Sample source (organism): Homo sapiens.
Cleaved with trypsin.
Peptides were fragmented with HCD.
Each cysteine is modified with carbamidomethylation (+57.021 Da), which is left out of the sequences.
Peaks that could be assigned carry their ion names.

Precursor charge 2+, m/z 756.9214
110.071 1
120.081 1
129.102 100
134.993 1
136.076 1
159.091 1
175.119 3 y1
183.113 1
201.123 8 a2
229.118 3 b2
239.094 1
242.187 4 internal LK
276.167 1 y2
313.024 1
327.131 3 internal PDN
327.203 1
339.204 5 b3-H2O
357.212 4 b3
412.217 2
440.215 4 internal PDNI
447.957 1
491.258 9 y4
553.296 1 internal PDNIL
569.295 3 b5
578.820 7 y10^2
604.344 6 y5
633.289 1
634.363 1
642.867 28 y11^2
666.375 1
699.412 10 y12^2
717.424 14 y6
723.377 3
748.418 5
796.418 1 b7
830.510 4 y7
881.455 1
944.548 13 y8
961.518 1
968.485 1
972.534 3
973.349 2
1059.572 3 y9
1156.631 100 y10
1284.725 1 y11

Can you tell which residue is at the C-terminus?
Arginine (R).

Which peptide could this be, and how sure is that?
DLKPDNILISQTR
Estimated confidence: 99%

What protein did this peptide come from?
Serine/threonine-protein kinase PDIK1L (PDIK1L, Q8N165), residues 164 to 176.